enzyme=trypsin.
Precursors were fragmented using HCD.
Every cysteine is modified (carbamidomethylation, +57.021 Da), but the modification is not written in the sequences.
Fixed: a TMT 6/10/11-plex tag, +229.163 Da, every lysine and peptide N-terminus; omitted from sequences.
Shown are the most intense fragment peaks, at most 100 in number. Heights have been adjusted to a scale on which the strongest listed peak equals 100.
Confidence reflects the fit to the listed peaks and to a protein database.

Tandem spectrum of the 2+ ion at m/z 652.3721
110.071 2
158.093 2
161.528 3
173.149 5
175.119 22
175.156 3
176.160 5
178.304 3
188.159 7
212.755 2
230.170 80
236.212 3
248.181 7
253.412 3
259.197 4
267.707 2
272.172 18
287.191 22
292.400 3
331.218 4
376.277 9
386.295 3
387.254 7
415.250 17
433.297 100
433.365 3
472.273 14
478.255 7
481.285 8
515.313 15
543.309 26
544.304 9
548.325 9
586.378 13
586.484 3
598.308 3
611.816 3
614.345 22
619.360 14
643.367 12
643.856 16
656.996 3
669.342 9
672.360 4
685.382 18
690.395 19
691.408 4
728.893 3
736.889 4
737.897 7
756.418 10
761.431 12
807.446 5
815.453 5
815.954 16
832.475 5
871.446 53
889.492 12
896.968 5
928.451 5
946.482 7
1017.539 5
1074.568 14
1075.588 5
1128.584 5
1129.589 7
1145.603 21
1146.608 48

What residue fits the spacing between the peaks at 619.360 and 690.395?
The difference is 71.035, which corresponds to alanine (A), residue mass 71.037.

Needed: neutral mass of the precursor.
Neutral mass = 2 × (m/z − 1.00728) = 1302.730 Da.

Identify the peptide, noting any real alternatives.
GQGAAAADGK [very strong, 99%]

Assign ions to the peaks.
376.277: y1 +K
433.297: y2 +G
548.325: y3 +D
619.360: y4 +A
690.395: y5 +A
761.431: y6 +A
832.475: y7 +A
889.492: y8 +G
287.191: b1 +G
415.250: b2 +Q
472.273: b3 +G
543.309: b4 +A
614.345: b5 +A
685.382: b6 +A
756.418: b7 +A
871.446: b8 +D
815.453: y7-NH3
259.197: a1
387.254: a2
515.313: a4
643.367: p-H2O^2
643.856: p-NH3^2
230.170: cleaved tag

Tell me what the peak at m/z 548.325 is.
Ion y3 is the peak at m/z 548.325: the last 3 residues (DGK), charge 1+.

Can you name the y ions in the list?
y1, y2, y3, y4, y5, y6, y7 and y8.

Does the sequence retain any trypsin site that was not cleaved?
No missed cleavages.